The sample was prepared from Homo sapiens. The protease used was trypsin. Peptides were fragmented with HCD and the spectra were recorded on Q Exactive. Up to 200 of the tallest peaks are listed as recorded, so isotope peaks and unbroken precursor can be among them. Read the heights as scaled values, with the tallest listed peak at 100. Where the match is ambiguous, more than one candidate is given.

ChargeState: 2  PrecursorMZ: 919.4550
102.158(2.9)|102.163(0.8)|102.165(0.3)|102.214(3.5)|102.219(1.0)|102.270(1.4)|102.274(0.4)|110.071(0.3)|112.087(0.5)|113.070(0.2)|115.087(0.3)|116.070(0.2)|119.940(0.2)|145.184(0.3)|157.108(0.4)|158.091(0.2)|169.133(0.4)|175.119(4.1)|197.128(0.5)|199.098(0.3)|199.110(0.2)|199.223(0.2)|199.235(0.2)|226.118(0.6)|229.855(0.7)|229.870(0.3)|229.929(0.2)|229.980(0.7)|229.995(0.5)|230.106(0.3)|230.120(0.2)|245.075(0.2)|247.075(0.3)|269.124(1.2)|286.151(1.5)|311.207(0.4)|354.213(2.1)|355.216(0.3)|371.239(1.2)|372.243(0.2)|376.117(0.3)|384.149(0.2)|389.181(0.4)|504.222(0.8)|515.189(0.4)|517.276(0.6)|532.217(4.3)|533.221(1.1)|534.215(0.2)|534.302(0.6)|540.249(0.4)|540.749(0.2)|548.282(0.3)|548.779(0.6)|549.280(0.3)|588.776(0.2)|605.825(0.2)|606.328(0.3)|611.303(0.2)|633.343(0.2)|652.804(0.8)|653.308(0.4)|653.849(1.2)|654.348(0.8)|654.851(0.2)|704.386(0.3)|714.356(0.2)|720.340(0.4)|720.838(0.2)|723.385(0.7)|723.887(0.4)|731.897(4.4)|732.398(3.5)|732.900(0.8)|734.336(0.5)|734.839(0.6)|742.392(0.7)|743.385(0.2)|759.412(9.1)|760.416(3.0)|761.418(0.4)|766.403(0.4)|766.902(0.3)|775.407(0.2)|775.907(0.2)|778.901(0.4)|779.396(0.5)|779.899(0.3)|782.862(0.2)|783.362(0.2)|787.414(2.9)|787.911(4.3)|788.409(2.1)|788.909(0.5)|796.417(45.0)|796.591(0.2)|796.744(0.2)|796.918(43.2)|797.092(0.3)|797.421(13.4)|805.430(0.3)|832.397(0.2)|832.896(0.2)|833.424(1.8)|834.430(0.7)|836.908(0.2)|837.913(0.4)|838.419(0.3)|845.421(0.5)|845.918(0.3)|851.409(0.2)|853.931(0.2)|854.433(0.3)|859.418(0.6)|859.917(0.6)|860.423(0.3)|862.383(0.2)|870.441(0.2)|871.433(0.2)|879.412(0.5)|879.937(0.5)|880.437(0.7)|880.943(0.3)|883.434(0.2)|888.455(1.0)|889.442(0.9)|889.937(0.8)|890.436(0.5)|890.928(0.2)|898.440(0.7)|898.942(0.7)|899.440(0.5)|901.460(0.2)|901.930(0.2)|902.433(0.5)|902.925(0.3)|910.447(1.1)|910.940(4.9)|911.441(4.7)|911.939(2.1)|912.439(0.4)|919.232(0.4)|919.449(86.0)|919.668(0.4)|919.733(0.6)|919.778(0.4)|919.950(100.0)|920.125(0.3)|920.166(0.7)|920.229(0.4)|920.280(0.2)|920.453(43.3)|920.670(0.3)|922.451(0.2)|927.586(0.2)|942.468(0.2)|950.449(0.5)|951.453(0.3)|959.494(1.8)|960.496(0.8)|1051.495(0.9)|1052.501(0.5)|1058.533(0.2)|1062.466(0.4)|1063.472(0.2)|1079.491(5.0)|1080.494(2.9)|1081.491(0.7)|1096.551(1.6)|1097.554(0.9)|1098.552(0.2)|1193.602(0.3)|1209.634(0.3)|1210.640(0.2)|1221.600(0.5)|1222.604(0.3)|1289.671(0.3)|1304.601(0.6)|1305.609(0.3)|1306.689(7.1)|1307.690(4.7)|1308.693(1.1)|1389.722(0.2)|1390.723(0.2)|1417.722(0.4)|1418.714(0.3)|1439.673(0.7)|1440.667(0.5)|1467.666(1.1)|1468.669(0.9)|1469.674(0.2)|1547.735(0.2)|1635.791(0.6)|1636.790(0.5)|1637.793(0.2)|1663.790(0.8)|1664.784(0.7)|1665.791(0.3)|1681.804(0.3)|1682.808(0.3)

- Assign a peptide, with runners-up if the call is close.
  MDERPIHAEPQYPVR
Confidence: high, 99%

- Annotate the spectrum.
  H immonium 110.07; R-NH3 immonium 112.09; y1-H2O+ 157.11; y1-NH3+ 158.09; internal PV-CO 169.13; y1+ 175.12; internal PV 197.13; internal PQ 226.12; internal DE 245.08; b2+ 247.08; internal ER 286.15; y3-NH3+ 354.21; y3-NH3+ 13C 355.22; y3+ 371.24; y3+ 13C 372.24; b3+ 376.12; internal PQY 389.18; a4+ 504.22; b4-NH3+ 515.19; y4-NH3+ 517.28; b4+ 532.22; b4+ 13C 533.22; y4+ 534.30; b9++ 540.25; b9++ 13C 540.75; internal PIHAE 548.28; y9++ 548.78; y9++ 13C 549.28; b10++ 588.78; b11++ 652.80; b11++ 13C 653.31; y11++ 653.85; y11++ 13C 654.35; y11++ 13C2 654.85; y12-NH3++ 723.39; y12-NH3++ 13C 723.89; y12++ 731.90; y12++ 13C 732.40; y12++ 13C2 732.90; b12++ 734.34; b12++ 13C 734.84; y6-NH3+ 742.39; y6+ 759.41; y6+ 13C 760.42; y6+ 13C2 761.42; b13++ 782.86; b13++ 13C 783.36; y13-H2O++ 787.41; y13-NH3++ 787.91; y13-NH3++ 13C 788.41; y13-NH3++ 13C2 788.91; y13++ 796.42; y13++ 13C 796.92; y13++ 13C2 797.42; b14++ 832.40; b14++ 13C 832.90; y14-NH3++ 845.42; y14-NH3++ 13C 845.92; y14++ 853.93; y14++ 13C 854.43; b7-NH3+ 862.38; y7-H2O+ 870.44; y7-NH3+ 871.43; b7+ 879.41; y7+ 888.46; p-H2O++ 910.45; p-NH3++ 910.94; p-NH3++ 13C 911.44; p-NH3++ 13C2 911.94; p-NH3++ 13C3 912.44; p++ 919.45; a8+ 922.45; y8-NH3+ 942.47; b8+ 950.45; b8+ 13C 951.45; y8+ 959.49; y8+ 13C 960.50; a9+ 1051.50; a9+ 13C 1052.50; b9-NH3+ 1062.47; b9-NH3+ 13C 1063.47; b9+ 1079.49; b9+ 13C 1080.49; b9+ 13C2 1081.49; y9+ 1096.55; y9+ 13C 1097.55; y9+ 13C2 1098.55; y10+ 1209.63; y10+ 13C 1210.64; y11-NH3+ 1289.67; b11+ 1304.60; b11+ 13C 1305.61; y11+ 1306.69; y11+ 13C 1307.69; y11+ 13C2 1308.69; a12+ 1439.67; a12+ 13C 1440.67; b12+ 1467.67; b12+ 13C 1468.67; b12+ 13C2 1469.67; a14+ 1635.79; a14+ 13C 1636.79; a14+ 13C2 1637.79; b14+ 1663.79; b14+ 13C 1664.78; b14+ 13C2 1665.79

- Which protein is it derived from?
  Cadherin-2 (CDH2, P19022), residues 809 to 823.

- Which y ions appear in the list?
  y1, y3, y4, y6, y7, y8, y9, y10, y11, y12, y13 and y14.

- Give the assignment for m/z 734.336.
  The identity of the m/z 734.336 peak is b12++: the first 12 residues (MDERPIHAEPQY), charge 2+.

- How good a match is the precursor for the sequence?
  A theoretical m/z of 919.4543 puts the error at +0.7 ppm.